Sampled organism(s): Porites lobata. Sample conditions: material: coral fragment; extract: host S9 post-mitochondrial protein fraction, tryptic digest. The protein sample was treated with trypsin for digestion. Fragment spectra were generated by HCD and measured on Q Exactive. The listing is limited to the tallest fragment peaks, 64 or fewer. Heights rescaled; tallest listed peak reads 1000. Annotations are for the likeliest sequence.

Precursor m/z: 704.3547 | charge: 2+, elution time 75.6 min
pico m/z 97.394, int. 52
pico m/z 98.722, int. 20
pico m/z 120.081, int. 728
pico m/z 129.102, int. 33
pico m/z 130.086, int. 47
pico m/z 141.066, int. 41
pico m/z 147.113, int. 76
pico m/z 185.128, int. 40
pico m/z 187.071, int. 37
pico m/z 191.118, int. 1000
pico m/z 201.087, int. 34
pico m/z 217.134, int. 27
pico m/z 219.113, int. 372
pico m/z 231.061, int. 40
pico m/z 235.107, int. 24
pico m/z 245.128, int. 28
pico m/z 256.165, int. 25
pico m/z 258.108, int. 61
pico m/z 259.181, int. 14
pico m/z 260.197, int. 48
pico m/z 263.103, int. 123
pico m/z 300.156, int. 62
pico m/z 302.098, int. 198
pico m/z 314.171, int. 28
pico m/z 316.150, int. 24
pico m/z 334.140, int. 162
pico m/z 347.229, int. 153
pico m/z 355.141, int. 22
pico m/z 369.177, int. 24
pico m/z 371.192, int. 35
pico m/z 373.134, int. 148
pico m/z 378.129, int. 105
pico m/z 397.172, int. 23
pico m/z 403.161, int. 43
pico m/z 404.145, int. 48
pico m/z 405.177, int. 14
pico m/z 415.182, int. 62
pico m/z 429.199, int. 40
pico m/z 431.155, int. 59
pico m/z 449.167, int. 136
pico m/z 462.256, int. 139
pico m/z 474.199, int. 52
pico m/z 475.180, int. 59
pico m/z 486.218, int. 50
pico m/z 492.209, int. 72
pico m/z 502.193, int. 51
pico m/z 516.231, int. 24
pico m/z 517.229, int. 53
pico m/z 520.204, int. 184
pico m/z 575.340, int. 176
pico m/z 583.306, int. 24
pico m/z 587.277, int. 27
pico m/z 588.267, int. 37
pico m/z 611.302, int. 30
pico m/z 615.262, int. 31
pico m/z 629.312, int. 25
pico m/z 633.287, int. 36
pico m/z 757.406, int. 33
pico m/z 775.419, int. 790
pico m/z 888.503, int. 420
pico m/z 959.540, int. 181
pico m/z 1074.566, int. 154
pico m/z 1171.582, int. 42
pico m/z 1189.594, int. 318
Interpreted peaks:
  120.08 imm. F
  129.10 y1-H2O
  130.09 y1-NH3
  147.11 y1
  185.13 int AI
  187.07 int DA
  191.12 a2
  201.09 int AE
  219.11 b2
  231.06 int DD
  235.11 int FD-CO
  256.17 int AIA
  260.20 y2
  263.10 int FD
  300.16 int DAI
  302.10 int DDA
  314.17 int IAE
  316.15 int LDS
  334.14 b3
  347.23 y3
  371.19 int DAIA
  378.13 int FDD
  415.18 int DDAI
  429.20 int AELD
  431.16 b4-H2O
  449.17 b4
  462.26 y4
  492.21 a5
  502.19 b5-H2O
  520.20 b5
  575.34 y5
  633.29 b6
  757.41 y7-H2O
  775.42 y7
  888.50 y8
  959.54 y9
  1074.57 y10
  1171.58 y11-H2O
  1189.59 y11
Likeliest peptide: AFDDAIAELDSLK
Confidence: 99%
Elemental formula: C62H98N14O23
Precursor mass error: +1.4 ppm
Matched intensity: 87%
Residues the ladder does not order: A1-F2, A7-E8